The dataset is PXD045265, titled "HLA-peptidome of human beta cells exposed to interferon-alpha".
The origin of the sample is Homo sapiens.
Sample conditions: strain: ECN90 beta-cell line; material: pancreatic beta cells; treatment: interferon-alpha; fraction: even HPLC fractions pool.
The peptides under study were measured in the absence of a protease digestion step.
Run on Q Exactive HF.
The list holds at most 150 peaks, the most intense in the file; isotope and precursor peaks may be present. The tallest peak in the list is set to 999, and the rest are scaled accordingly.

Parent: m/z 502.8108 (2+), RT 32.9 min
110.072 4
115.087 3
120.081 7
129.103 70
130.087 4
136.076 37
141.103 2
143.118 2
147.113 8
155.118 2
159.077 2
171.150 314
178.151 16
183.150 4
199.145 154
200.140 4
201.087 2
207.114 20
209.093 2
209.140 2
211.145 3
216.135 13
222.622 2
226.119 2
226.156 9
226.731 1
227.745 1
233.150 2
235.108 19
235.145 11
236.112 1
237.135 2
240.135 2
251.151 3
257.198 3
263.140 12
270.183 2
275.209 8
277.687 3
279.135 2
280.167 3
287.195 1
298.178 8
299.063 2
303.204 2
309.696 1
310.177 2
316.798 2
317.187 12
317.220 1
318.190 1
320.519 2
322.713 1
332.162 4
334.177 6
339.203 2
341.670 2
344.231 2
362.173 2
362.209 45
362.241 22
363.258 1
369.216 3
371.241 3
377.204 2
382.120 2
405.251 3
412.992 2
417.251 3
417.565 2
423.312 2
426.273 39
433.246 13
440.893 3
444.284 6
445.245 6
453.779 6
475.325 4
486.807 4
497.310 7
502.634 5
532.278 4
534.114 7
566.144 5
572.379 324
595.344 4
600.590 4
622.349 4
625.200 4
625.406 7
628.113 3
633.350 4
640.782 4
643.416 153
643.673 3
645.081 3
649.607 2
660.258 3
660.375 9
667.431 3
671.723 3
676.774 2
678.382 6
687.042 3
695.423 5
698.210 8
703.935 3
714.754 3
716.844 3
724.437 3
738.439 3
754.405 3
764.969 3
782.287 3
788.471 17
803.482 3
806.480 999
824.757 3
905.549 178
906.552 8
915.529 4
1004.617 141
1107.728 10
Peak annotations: 147.113 y1 +K, 275.209 y2 +K, 362.241 y3 +S, 475.325 y4 +L, 572.379 y5 +P, 643.416 y6 +A, 806.480 y7 +Y, 905.549 y8 +V, 199.145 b2 +VV, 362.209 b3 +Y, 433.246 b4 +A, 129.103 y1-H2O, 130.087 y1-NH3, 257.198 y2-H2O, 344.231 y3-H2O, 277.687 y5-H2O++, 625.406 y6-H2O, 788.471 y7-H2O, 171.150 a2, 405.251 a4, 1004.617 precursor, 183.150 int PL-CO, 207.114 int YA-CO, 211.145 int PL, 216.135 int SK, 235.108 int YA, 235.145 int VY-CO, 263.140 int VY, 280.167 int PLS-H2O, 298.178 int PLS, 332.162 int YAP, 334.177 int VYA, 369.216 int APLS, 426.273 int PLSK, 445.245 int YAPL, 136.076 imm Y, 236.112 int YA 13C, 906.552 y8 13C
Potential peptides: {"VVYAPLSKK": "99%"}
Precursor error: +0.4 ppm
Bond coverage: 8 of 8
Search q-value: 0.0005
Source protein: Lymphoid-specific helicase (HELLS, Q9NRZ9)
Residues: 467-475
Taxon: Homo sapiens
Precursor neutral mass: 1003.607 Da